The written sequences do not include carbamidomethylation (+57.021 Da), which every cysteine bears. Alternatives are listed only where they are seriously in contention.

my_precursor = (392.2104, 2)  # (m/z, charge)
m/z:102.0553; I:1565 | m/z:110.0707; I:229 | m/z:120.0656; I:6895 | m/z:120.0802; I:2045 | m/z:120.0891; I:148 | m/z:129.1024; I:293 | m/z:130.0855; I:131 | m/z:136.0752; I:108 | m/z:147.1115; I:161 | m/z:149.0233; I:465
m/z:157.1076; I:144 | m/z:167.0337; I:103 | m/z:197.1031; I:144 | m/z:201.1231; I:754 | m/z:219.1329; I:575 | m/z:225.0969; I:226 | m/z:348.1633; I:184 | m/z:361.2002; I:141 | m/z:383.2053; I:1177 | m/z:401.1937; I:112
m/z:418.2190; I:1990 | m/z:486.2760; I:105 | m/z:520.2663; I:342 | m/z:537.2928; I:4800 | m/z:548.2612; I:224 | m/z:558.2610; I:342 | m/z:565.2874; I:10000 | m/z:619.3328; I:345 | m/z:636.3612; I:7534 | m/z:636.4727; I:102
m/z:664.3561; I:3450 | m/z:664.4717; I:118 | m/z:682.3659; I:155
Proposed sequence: RGFGFVT
How sure: 0.95
Mods: none
Calculated mass: 782.4075 Da
Matched intensity: 92%
Bonds covered: 4 of 6
Precursor neutral mass: 782.406 Da
Peptide ends: one end was not made by the enzyme
Order not shown by the fragments: R1-F3
Matched peaks: 102.06 y1-H2O, 120.07 y1, 120.08 imm(F), 197.10 b2-NH3, 201.12 y2-H2O, 219.13 y2, 361.20 b3, 383.21 precursor-H2O^2, 401.19 b4-NH3, 418.22 b4, 537.29 a5, 548.26 b5-NH3, 565.29 b5, 636.36 a6, 664.36 b6

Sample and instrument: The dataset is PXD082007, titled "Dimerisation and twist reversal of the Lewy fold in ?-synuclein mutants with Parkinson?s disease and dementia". The sample analysed here came from Homo sapiens. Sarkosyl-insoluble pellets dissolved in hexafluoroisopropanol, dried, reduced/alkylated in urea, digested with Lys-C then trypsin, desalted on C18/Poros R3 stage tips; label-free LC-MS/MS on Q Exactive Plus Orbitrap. Experimental condition: material: brain; extract: sarkosyl-insoluble fraction; method: label-free LC-MS/MS, Q Exactive Plus. Peptides were generated by digestion with trypsin. Fragmentation technique: HCD.